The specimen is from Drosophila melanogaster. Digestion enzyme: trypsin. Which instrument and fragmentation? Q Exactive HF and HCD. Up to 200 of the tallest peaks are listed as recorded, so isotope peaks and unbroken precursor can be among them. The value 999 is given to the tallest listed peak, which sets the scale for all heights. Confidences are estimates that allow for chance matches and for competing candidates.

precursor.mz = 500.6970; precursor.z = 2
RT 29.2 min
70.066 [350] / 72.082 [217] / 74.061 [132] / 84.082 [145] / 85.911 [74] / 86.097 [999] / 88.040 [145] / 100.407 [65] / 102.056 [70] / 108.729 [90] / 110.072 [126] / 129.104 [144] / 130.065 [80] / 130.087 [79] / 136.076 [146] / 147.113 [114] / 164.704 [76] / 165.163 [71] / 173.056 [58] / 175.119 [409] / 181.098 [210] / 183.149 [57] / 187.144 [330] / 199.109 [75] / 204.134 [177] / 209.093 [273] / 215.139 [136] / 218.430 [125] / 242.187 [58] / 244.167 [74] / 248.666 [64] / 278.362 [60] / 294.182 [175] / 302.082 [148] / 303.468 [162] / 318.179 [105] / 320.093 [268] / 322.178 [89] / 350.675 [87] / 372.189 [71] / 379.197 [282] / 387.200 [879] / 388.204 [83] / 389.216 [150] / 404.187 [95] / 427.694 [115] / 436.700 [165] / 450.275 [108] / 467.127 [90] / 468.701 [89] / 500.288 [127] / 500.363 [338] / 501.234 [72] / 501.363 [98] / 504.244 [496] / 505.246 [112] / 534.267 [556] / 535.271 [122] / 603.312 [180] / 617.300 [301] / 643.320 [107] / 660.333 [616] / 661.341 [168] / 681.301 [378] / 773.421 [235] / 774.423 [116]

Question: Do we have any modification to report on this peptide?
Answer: Yes, record oxidation on M3 and oxidation on M4.

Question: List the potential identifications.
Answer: DGM[Oxidation]M[Oxidation]FPDR
Probability: 0.99

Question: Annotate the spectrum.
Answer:
Imm-P 70.07
a1+ 88.04
b2+ 173.06
y1+ 175.12
b3-H2O+ 302.08
b3+ 320.09
y3+ 387.20
y3+ isotope 388.20
b4+ 467.13
precursor-CH4SO++ 468.70
y4+ 534.27
y4+ isotope 535.27
y5+ 681.30
Probably co-isolated: EPLGVDANGK, 2+, precursor 500.26. Ions: y1+ 147.11, y2+ 204.13, y3+ 318.18, y4+ 389.22, y5+ 504.24, y6+ 603.31, y7+ 660.33, y8+ 773.42